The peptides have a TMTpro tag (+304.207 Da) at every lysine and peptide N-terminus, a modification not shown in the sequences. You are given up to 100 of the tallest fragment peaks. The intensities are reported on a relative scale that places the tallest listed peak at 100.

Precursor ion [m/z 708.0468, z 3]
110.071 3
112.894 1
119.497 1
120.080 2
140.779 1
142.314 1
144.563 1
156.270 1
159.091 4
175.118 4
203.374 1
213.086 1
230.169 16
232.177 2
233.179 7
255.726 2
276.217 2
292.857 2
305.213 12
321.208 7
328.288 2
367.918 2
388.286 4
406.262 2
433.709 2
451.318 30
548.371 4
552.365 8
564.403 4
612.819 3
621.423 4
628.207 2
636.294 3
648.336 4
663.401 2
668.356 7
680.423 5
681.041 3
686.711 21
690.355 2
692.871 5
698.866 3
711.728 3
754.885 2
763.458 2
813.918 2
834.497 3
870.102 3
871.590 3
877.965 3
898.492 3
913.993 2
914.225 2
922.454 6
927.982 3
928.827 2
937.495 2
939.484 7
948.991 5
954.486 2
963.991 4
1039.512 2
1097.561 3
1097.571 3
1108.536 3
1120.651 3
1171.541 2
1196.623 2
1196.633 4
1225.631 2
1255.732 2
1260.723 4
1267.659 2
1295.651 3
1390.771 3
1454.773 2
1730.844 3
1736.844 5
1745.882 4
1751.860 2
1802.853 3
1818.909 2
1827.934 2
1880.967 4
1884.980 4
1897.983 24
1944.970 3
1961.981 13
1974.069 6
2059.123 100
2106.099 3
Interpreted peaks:
451.32 y1
552.37 y2
680.42 y3
898.49 y5
1454.77 y9
406.26 b1
668.36 b3
939.48 b5
612.82 b7++
1295.65 b8
648.34 b8++
663.40 y3-NH3
763.46 y4-CH4SO
834.50 y5-CH4SO
1390.77 y9-CH4SO
922.45 b5-NH3
1108.54 b6-NH3
686.71 precursor-CH4SO+++
120.08 imm(F)
159.09 imm(W)
305.21 intact tag
Interpretation: TFDRDWVAM(ox)QTK
Conf.: 99%
Chemical formula: C82[13C]14H150N20[15N]4O27S
Precursor error: +0.5 ppm
Matched intensity: 28%
Bond coverage: 8 of 11
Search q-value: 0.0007
From protein: Cytochrome c oxidase subunit 4 isoform 1, mitochondrial (Cox4i1, P19783)
Position in protein: 132-143
Protein's organism: Mus musculus

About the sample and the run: Sample origin: Mus musculus. Experimental condition: strain: C57BL/6J; genotype: wild type; mixed in run: ages 6, 15, 24 and 30 months. Digest: trypsin. Data were collected on Orbitrap Fusion Lumos.